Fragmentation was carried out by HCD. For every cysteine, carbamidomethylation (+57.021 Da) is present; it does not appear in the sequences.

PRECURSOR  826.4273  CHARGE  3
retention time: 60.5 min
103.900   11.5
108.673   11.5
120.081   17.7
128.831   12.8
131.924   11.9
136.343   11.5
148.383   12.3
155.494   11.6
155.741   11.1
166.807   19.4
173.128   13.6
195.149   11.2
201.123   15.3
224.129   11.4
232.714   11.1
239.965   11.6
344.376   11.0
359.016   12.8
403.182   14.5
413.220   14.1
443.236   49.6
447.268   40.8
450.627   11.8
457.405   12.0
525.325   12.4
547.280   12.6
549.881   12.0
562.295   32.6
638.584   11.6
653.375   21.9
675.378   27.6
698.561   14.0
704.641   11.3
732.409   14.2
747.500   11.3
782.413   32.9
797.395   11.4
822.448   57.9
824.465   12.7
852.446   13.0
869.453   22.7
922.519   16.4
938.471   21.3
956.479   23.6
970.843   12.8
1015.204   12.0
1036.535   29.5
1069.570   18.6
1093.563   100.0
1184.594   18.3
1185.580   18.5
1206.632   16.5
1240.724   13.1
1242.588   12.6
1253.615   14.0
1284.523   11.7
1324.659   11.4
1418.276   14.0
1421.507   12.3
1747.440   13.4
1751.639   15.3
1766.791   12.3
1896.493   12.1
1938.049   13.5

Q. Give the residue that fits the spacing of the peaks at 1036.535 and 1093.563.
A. The observed gap, 57.028, agrees with the residue mass of glycine (G), 57.021.

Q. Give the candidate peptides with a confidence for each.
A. RSQAPLESSLDSLGDVFLDSGRK
Reliability: 99%
Other possibilities: nothing close

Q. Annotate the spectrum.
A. {"F immonium": 120.081, "internal SL-CO": 173.128, "internal SL": 201.123, "internal SSLD": 403.182, "b4": 443.236, "y4": 447.268, "y10 2+": 547.280, "y5": 562.295, "b6": 653.375, "y6": 675.378, "b7": 782.413, "y7": 822.448, "b8": 869.453, "b9-H2O": 938.471, "b9": 956.479, "y9": 1036.535, "b10": 1069.570, "y10": 1093.563, "b11": 1184.594, "y11": 1206.632, "b12-H2O": 1253.615}

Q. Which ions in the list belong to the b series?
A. b4, b6, b7, b8, b9, b10 and b11.

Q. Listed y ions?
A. y4, y5, y6, y7, y9, y10 and y11.